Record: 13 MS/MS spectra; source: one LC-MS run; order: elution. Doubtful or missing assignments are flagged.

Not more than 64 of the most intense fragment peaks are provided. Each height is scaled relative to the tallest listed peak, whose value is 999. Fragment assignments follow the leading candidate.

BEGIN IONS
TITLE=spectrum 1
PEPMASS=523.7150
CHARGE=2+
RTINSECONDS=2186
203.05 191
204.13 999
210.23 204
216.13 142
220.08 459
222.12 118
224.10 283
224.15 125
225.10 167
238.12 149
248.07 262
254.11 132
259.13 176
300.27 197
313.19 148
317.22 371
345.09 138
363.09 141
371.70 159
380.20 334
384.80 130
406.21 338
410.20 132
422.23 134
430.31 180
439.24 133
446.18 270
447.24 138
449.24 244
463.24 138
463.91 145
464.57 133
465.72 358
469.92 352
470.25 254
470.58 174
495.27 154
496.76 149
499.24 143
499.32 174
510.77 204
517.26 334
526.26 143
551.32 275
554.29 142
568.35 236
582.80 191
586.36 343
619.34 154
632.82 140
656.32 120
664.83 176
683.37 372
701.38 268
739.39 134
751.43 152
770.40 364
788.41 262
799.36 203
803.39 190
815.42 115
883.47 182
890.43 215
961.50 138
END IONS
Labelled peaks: y2 = 204.13, a2 = 220.08, b2 = 248.07, y3 = 317.22, b3-18 = 345.09, b3 = 363.09, y4 = 430.31, y5-98 = 499.32, y6-98 = 586.36, y7-98 = 701.38, y8-98 = 788.41, y7 = 799.36
Candidate: C[Carbamidomethyl]SDSS[Phospho]LLGK, likely, 80%; alternatively C[Carbamidomethyl]SDS[Phospho]SLLGK, unlikely, 15%
The doubt is over which residue is modified.
From protein: Protein Mis18-alpha (MIS18A, Q9NYP9)

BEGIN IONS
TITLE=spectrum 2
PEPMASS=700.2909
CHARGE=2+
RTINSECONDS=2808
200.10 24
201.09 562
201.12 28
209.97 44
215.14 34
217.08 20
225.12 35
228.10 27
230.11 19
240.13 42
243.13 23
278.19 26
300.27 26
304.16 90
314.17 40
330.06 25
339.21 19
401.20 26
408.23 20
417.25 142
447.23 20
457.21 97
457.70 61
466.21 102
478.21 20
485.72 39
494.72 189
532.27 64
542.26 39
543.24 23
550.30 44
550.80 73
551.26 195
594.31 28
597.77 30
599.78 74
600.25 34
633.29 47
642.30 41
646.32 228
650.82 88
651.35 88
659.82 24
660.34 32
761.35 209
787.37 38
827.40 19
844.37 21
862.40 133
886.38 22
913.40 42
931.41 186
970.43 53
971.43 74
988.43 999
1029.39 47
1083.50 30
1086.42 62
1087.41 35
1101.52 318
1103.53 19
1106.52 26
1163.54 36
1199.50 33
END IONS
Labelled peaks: b2 = 201.09, internal-EL-28 = 215.14, internal-TD = 217.08, internal-EL-18 = 225.12, internal-EL = 243.13, y2 = 304.16, b3 = 314.17, y3 = 417.25, y8-98^2+ = 466.21, y9-98^2+ = 494.72, y4 = 532.27, y10-98^2+ = 551.26, y10^2+ = 600.25, y5 = 646.32, y6 = 761.35, y7-18 = 844.37, y7 = 862.40, y8-98 = 931.41, y9-98 = 988.43, y8 = 1029.39, y9 = 1086.42, y10-98 = 1101.52, y10 = 1199.50
Candidate: AELGS[Phospho]TDNDLER, confident, 98%
Mods: phosphorylation on S5 | Share of listed intensity explained: 70% | From protein: Protein tyrosine phosphatase receptor type C-associated protein (PTPRCAP, Q14761)

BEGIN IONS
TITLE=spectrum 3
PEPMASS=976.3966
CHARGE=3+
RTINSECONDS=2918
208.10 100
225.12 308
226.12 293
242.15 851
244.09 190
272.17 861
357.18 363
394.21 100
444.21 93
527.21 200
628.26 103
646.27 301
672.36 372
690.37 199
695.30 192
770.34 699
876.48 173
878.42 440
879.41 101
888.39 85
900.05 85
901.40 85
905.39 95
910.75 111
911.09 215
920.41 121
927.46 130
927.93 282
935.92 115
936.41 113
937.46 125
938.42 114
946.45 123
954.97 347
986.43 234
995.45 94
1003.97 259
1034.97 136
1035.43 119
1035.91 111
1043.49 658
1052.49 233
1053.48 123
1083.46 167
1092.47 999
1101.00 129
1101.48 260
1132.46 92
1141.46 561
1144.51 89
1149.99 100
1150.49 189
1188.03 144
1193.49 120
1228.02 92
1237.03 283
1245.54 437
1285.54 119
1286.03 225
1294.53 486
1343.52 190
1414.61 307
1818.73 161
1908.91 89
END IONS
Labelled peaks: b2-17 = 225.12, b2 = 242.15, internal-QD = 244.09, y2 = 272.17, b3 = 357.18, b4 = 444.21, b6-18 = 628.26, b6 = 646.27, y6-98 = 672.36, y6 = 770.34, y18-98^2+ = 986.43, y20-98^2+ = 1092.47, y20-18^2+ = 1132.46, y20^2+ = 1141.46, y21-98^2+ = 1149.99, y21-98^2+ isotope = 1150.49, y24-98^2+ = 1294.53, y24^2+ = 1343.52
Candidate: LQDSSDPDTGSEEEGSSRLS[Phospho]PPHS[Phospho]PR, likely, 65%; alternatively LQDSSDPDTGSEEEGSS[Phospho]RLSPPHS[Phospho]PR, unlikely, 10%; alternatively LQDSSDPDTGSEEEGS[Phospho]SRLSPPHS[Phospho]PR, unlikely, 5%; alternatively LQDSSDPDTGS[Phospho]EEEGSSRLSPPHS[Phospho]PR, unlikely, 5%
The doubt is over which residue is modified.
From protein: Rho guanine nucleotide exchange factor 2 (ARHGEF2, Q92974)

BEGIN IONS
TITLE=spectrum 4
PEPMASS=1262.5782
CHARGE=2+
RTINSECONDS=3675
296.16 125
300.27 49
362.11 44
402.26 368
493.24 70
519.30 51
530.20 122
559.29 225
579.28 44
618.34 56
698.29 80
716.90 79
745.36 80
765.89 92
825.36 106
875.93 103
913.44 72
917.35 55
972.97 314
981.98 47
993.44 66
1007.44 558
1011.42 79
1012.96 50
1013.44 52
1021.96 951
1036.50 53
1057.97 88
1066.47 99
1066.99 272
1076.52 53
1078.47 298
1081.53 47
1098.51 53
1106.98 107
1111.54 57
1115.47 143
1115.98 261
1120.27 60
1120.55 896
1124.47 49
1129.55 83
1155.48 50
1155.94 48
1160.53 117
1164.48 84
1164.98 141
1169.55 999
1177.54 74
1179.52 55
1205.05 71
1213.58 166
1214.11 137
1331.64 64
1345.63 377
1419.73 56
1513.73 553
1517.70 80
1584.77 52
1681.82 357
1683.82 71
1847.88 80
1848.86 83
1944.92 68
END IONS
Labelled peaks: internal-PPT = 296.16, internal-PPS[Phospho] = 362.11, y5 = 493.24, internal-PPS[Phospho]PA = 530.20, b6 = 579.28, b8-98 = 745.36, y20-98^2+ = 875.93, b10-98 = 913.44, y22-98^2+ = 972.97, y11 = 1007.44, b10 = 1011.42, y22-18^2+ = 1012.96, y22-17^2+ = 1013.44, y22^2+ = 1021.96, y12 = 1078.47, b12-98 = 1081.53, y25-98^2+ = 1120.55, y13-17 = 1160.53, y25^2+ = 1169.55, y13 = 1177.54, b12 = 1179.52, prec-98^2+ = 1213.58, y15 = 1345.63, b16-98 = 1419.73, y17 = 1513.73, b16 = 1517.70, y18 = 1584.77, y19 = 1681.82, y21-98 = 1847.88, y22-98 = 1944.92
Candidate: GEPPTPPS[Phospho]PAPAPAVAPGGSSESSSGR, probable, 90%
Mods: phosphorylation on S8 | Share of listed intensity explained: 67% | From protein: Protein capicua homolog (CIC, Q96RK0)

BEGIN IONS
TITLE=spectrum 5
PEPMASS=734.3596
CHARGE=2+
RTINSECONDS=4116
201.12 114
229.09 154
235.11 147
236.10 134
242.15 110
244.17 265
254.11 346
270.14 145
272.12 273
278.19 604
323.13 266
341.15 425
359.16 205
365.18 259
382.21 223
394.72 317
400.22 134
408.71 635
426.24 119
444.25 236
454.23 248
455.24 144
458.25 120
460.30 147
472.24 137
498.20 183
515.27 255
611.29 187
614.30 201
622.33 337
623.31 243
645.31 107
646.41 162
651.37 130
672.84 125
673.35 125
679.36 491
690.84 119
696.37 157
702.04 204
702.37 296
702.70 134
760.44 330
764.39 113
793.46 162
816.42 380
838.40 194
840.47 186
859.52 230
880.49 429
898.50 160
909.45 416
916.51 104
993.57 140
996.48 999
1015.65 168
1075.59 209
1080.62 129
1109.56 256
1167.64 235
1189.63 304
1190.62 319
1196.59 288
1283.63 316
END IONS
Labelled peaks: y2 = 244.17, b3-18 = 254.11, b3 = 272.12, b4-18 = 341.15, b4 = 359.16, y4-98 = 400.22, a5 = 444.25, b5-18 = 454.23, b5 = 472.24, y4 = 498.20, y5 = 611.29, y13^2+ = 690.84, y7 = 838.40, y9-98 = 898.50, y8 = 909.45, y9 = 996.48, y10 = 1109.56, y11 = 1196.59, y12 = 1283.63
Candidate: SPSSLSANIISS[Phospho]PK, likely, 80%; alternatively SPSSLSANIIS[Phospho]SPK, unlikely, 15%
The doubt is over which residue is modified.
From protein: Ubiquitin carboxyl-terminal hydrolase 32 (USP32, Q8NFA0)

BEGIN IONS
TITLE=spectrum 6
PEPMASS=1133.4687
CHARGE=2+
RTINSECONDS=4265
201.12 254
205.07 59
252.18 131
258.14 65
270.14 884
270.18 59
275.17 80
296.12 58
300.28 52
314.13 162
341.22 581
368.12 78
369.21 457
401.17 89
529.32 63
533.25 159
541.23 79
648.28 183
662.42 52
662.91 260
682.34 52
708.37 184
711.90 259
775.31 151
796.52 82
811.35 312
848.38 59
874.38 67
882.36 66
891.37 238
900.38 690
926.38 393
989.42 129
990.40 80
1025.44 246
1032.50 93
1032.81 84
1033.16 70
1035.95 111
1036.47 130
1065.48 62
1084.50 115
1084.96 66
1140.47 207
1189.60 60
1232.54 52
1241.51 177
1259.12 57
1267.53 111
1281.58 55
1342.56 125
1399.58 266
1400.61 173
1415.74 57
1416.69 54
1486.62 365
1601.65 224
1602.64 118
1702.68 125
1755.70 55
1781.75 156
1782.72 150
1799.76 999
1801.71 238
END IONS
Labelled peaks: b2 = 201.12, y2-17 = 258.14, b3-98 = 270.14, y2 = 275.17, internal-PTD-18 = 296.12, internal-PTD = 314.13, b3 = 368.12, b4-98 = 369.21, internal-PTDS = 401.17, y4 = 533.25, y5 = 648.28, b7-98 = 682.34, y6 = 811.35, y16-18^2+ = 891.37, y16^2+ = 900.38, y7 = 926.38, y8 = 1025.44, prec-98^2+ = 1084.50, y9 = 1140.47, b12 = 1241.51, y11 = 1342.56, y12 = 1399.58, y13 = 1486.62, y14 = 1601.65, y15 = 1702.68, y16-18 = 1781.75, y16-17 = 1782.72, y16 = 1799.76
Candidate: SLS[Phospho]VPTDSGTTDVDYDEEQK, probable, 95%; alternatively S[Phospho]LSVPTDSGTTDVDYDEEQK, unlikely, 5%
The doubt is over which residue is modified.
Mods: phosphorylation on S3 | Share of listed intensity explained: 64% | From protein: NHS-like protein 2 (NHSL2, Q5HYW2)

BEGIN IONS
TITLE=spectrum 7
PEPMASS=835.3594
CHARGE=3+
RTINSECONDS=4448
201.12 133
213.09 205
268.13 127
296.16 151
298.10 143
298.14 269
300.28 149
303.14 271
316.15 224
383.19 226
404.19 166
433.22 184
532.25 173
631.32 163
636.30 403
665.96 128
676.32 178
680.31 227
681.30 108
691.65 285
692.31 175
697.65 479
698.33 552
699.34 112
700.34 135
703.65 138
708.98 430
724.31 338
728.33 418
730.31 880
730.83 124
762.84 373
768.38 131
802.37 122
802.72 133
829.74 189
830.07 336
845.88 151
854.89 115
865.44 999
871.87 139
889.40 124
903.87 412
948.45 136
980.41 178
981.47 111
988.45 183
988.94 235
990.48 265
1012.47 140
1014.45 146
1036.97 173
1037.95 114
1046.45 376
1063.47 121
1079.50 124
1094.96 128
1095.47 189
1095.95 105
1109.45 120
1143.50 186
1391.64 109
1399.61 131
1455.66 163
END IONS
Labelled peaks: b2 = 201.12, internal-DP = 213.09, internal-PPT = 296.16, b3-18 = 298.14, y2 = 303.14, b3 = 316.15, internal-PPTS = 383.19, y3 = 404.19, y7^2+ = 433.22, y4 = 532.25, y5 = 631.32, b7 = 698.33, y12^2+ = 728.33, y19^3+ = 730.31, y13-98^2+ = 762.84, y6 = 768.38, y15-98^2+ = 854.89, y7 = 865.44, y15-64^2+ = 871.87, y15^2+ = 903.87, y8 = 1012.47, y18^2+ = 1046.45, y19^2+ = 1094.96, y19^2+ isotope = 1095.47, y9 = 1143.50, y12 = 1455.66
Candidate: LSDPPTSPSS[Phospho]PSQMM[Oxidation]PHVQTHF, probable, 95%
Mods: phosphorylation on S10 and oxidation on M15 | Share of listed intensity explained: 51% | From protein: Myotubularin (MTM1, Q13496)

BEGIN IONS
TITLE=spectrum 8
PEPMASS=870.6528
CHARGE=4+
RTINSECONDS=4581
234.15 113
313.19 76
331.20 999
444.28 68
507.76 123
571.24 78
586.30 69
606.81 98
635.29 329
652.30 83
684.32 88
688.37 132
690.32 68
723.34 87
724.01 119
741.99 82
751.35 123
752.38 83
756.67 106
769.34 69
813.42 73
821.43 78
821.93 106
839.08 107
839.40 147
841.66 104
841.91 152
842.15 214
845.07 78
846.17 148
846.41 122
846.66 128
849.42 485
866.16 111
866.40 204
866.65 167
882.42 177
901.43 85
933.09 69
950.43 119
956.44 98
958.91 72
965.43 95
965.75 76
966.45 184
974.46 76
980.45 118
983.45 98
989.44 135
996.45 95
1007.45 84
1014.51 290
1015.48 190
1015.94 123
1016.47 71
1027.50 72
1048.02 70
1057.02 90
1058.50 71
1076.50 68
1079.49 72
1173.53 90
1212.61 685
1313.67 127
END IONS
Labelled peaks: y2 = 234.15, y3-18 = 313.19, y3 = 331.20, y4 = 444.28, y10^2+ = 507.76, internal-PSEDAA = 571.24, y12^2+ = 606.81, b12-98^2+ = 635.29, b20^3+ = 756.67, y23^3+ = 845.07, prec-98^4+ = 846.17, prec-98^4+ isotope = 846.41, b9-98 = 849.42, prec-18^4+ = 866.16, prec-17^4+ = 866.40, prec-17^4+ isotope = 866.65, b17^2+ = 958.91, b18-98^2+ = 966.45, y10 = 1014.51, y20-18^2+ = 1048.02, y20^2+ = 1057.02, y12 = 1212.61, y13 = 1313.67
Candidate: GLLSNHTGS[Phospho]PRS[Phospho]PSTTYLHTPTPSEDAAIPSK, likely, 65%; alternatively GLLS[Phospho]NHTGSPRS[Phospho]PSTTYLHTPTPSEDAAIPSK, unlikely, 10%
The doubt is over which residue is modified.

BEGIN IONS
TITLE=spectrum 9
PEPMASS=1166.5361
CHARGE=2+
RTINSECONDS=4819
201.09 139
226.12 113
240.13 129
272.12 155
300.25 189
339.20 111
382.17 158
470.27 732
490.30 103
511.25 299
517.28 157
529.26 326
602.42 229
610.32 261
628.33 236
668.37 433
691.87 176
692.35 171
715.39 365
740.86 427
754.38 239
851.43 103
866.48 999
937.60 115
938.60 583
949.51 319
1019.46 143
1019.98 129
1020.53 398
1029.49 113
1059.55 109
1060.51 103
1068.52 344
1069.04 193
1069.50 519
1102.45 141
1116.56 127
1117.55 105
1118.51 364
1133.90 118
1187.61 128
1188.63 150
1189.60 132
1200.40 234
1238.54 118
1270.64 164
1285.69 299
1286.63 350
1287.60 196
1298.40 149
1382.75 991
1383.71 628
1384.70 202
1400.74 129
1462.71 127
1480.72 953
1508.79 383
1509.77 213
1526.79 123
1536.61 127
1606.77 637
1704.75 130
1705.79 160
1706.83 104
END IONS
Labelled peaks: internal-AE = 201.09, b3-18 = 240.13, internal-AEA = 272.12, y4 = 470.27, b6-18 = 511.25, b6 = 529.26, b7-18 = 610.32, b7 = 628.33, y6 = 668.37, y14-98^2+ = 691.87, y14^2+ = 740.86, b9-98 = 754.38, b10-98 = 851.43, y8 = 866.48, y9-98 = 949.51, b13-98 = 1116.56, prec-98^2+ = 1117.55, b14-98 = 1187.61, y12-98 = 1188.63, y13-98 = 1285.69, y14-98 = 1382.75, y14-18 = 1462.71, y14 = 1480.72, y16-98 = 1606.77, y16 = 1704.75
Candidate: GSLAEAVGS[Phospho]PPPAAT[Phospho]PTPTPPTR, probable, 90%
Mods: phosphorylation on S9 and phosphorylation on T15 | Share of listed intensity explained: 51% | From protein: Epsin-1 (EPN1, Q9Y6I3)

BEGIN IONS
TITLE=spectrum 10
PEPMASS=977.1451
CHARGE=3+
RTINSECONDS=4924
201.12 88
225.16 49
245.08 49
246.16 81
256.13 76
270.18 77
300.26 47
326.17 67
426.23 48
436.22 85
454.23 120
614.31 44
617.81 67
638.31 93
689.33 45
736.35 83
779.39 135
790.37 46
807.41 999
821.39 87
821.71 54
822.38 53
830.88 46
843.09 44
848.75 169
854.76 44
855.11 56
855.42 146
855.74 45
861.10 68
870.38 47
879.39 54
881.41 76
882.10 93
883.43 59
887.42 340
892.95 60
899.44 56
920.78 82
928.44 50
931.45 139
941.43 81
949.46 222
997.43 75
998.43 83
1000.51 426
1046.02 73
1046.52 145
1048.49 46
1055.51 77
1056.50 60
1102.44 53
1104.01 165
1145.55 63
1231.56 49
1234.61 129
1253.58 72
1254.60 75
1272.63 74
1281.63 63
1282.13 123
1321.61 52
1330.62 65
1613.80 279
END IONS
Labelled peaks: y2 = 246.16, internal-PTG = 256.13, b3 = 270.18, internal-PLD = 326.17, internal-PTGPT = 454.23, y11^2+ = 617.81, y6 = 689.33, y7 = 790.37, y16^2+ = 807.41, y26^3+ = 887.42, y18^2+ = 941.43, y9 = 1000.51, y21^2+ = 1104.01, y22-18^2+ = 1145.55, y24^2+ = 1231.56, y11 = 1234.61, y26-98^2+ = 1281.63, y26-98^2+ isotope = 1282.13, y26-18^2+ = 1321.61, y26^2+ = 1330.62, y16 = 1613.80
Candidate: VAVPTGPTPLDST[Phospho]PPGGAPHPLTGQEEAR, possible, 50%; alternatively VAVPTGPTPLDS[Phospho]TPPGGAPHPLTGQEEAR, unlikely, 35%
The doubt is over which residue is modified.
From protein: Ubiquitin carboxyl-terminal hydrolase 19 (USP19, O94966)

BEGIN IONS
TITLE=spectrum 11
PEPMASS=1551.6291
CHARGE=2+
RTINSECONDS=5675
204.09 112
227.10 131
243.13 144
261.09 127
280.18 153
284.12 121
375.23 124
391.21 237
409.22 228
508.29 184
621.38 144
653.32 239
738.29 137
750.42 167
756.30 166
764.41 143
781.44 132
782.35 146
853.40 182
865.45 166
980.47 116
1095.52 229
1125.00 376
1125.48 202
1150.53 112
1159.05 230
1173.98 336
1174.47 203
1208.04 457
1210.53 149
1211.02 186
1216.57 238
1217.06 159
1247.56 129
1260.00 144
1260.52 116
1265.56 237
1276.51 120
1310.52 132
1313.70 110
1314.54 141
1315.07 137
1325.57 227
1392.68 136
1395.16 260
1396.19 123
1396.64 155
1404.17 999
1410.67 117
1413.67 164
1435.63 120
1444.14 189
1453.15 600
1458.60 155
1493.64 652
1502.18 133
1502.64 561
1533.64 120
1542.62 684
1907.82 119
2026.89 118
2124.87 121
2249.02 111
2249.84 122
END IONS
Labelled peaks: b2 = 227.10, y3 = 375.23, y5 = 653.32, b7-18 = 738.29, b7 = 756.30, y6 = 782.35, y7 = 853.40, y9 = 1095.52, y19-98^2+ = 1125.00, y19^2+ = 1173.98, y10 = 1210.53, y21-98^2+ = 1211.02, y21^2+ = 1260.00, y11 = 1325.57, prec-98^2+ = 1502.64, prec-18^2+ = 1542.62, y16-98 = 1907.82, b19 = 2249.84
Candidate: EPLEDGDPEDDRT[Phospho]LDDDELAEYDLDK, probable, 90%
Mods: phosphorylation on T13 | Share of listed intensity explained: 32% | From protein: Periodic tryptophan protein 1 homolog (PWP1, Q13610)

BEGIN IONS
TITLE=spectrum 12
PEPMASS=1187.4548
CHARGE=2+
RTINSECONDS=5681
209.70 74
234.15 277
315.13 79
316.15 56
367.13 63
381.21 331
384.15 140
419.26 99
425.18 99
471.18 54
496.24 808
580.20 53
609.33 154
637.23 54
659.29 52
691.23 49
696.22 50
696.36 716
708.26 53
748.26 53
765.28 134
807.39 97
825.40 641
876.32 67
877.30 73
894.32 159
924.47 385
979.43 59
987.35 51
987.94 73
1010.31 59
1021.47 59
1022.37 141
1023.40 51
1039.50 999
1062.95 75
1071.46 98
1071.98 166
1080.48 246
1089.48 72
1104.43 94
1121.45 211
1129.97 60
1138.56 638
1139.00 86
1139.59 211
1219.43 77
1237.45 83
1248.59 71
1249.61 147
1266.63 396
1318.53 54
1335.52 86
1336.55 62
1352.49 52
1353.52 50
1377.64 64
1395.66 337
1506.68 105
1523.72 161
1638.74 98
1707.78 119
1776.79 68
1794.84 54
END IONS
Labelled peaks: y2 = 234.15, b3 = 315.13, internal-VES = 316.15, y3 = 381.21, b4-98 = 384.15, b5-98 = 471.18, y4 = 496.24, y5 = 609.33, y6 = 696.36, y7-18 = 807.39, y7 = 825.40, y8 = 924.47, b9-98 = 1010.31, y9 = 1039.50, y10 = 1138.56, y11 = 1266.63, y12 = 1395.66, y13 = 1523.72, y14 = 1638.74, y15-98 = 1707.78
Candidate: GQES[Phospho]SS[Phospho]DQEQVDVESIDFSK, likely, 70%; alternatively GQESS[Phospho]S[Phospho]DQEQVDVESIDFSK, unlikely, 15%; alternatively GQES[Phospho]S[Phospho]SDQEQVDVESIDFSK, unlikely, 10%
The doubt is over which residue is modified.
From protein: Chromosome alignment-maintaining phosphoprotein 1 (CHAMP1, Q96JM3)

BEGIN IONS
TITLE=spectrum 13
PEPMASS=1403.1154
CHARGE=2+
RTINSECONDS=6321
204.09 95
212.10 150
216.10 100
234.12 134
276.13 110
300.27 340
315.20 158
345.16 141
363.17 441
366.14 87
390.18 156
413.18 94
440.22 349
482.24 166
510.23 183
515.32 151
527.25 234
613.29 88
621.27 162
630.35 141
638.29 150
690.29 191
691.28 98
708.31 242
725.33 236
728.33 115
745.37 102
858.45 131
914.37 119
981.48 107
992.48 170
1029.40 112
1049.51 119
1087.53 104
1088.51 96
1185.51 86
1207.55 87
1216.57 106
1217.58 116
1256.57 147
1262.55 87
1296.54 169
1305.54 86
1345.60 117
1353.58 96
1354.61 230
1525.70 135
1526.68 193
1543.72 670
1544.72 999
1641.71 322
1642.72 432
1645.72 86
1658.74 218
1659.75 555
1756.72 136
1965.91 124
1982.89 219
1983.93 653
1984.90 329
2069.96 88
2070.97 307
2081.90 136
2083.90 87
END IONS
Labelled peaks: y3-98 = 315.20, b3-18 = 345.16, b3 = 363.17, internal-NFQ = 390.18, y3 = 413.18, internal-PNID = 440.22, a4 = 482.24, b4 = 510.23, y5-98 = 515.32, y5 = 613.29, b5-17 = 621.27, y6-98 = 630.35, b5 = 638.29, b6-17 = 708.31, b6 = 725.33, y6 = 728.33, y7-98 = 745.37, y8-98 = 858.45, b9 = 1049.51, y10-98 = 1087.53, y10 = 1185.51, y11-98 = 1216.57, y11-98 isotope = 1217.58, y11-18 = 1296.54, b12-17 = 1345.60, y14-98 = 1543.72, y14-98 isotope = 1544.72, y14 = 1641.71, y14 isotope = 1642.72, y15-98 = 1658.74, y15 = 1756.72, y18-98 = 1982.89, y19-98 = 2069.96
Candidate: FTNFQSPNIDPTEENDLDDSLS[Phospho]VK, confident, 99%
Mods: phosphorylation on S22 | Share of listed intensity explained: 56% | From protein: Aftiphilin (AFTPH, Q6ULP2)

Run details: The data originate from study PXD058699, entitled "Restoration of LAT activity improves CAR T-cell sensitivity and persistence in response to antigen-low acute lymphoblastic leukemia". The sample analysed here came from Homo sapiens. The sample: strain: Jurkat (CD22BBz CAR clone) co-incubated with NALM6; material: cells; time: 15 min co-incubation; extract: phosphopeptides (TiO2 and Fe-NTA enrichment); fraction: high pH fraction 5. The enzyme used for digestion was trypsin. Spectra were acquired by HCD fragmentation; the instrument was Q Exactive HF-X.